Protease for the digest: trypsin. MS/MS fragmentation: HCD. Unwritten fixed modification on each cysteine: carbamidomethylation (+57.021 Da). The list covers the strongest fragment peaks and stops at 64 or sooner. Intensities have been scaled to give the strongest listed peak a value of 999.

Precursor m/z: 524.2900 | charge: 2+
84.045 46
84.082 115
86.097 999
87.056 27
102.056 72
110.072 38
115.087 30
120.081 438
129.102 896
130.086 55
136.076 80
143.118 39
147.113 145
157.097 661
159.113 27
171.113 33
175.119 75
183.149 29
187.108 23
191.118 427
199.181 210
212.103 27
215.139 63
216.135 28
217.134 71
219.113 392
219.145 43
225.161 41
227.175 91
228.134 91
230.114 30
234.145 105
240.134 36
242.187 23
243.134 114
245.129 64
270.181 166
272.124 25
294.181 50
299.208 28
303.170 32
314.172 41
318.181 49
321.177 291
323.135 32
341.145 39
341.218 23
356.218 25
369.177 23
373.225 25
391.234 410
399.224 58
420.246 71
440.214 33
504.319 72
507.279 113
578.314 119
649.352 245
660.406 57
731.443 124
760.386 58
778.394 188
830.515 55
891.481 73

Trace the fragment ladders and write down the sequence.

Neutral precursor mass: 1046.565 Da, from m/z 524.2900 at charge 2+.

y ions: C-terminus first, starting mass water plus a proton (19.018):
y1 147.113: +128.095 = K
y2 234.145: +87.032 = S
y3 321.177: +87.032 = S
y4 420.246: +99.069 = V
y5 507.279: +87.033 = S
y6 578.314: +71.035 = A
y7 649.352: +71.038 = A
y8 778.394: +129.042 = E
y9 891.481: +113.087 = L/I
MH+ exceeds the last y ion by 156.09, corresponding to a gap (could be R, or G + V, in either order)

b series, N-terminal end first, starting from the mass of a proton (1.007):
b ion 157.097: +156.090 = a gap (could be R, or G + V, in either order)
b ion 270.181: +113.084 = L/I
b ion 399.224: +129.043 = E

Putting the steps together: <gap 156.090>LEAASVSSK. This is not a full sequence. Each L may be isoleucine.

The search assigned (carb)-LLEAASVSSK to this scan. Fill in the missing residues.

The gap of 156.090 is (carb)-L, calculated 156.090.
Peptide mass: 1046.561 Da (calculated).

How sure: near certain
What each peak is: 86.097 is imm. L/I; 129.102 is a(1); 157.097 is b(1); 321.177 is y(3); 649.352 is y(7); 778.394 is y(8); 270.181 is b(2); 147.113 is y(1); 578.314 is y(6); 84.082 is imm. K-17; 243.134 is internal LE; 507.279 is y(5); 234.145 is y(2); 891.481 is y(9); 102.056 is imm. E; 420.246 is y(4); 215.139 is internal LE-28; 399.224 is b(3); 760.386 is y(8)-18; 130.086 is y(1)-17; 84.045 is imm. E-18; 314.172 is internal LEA; 303.170 is y(3)-18; 230.114 is internal AAS; 216.135 is y(2)-18; 212.103 is internal AAS-18; 159.113 is internal SV-28; 272.124 is internal EAA; 242.187 is a(2); 187.108 is internal SV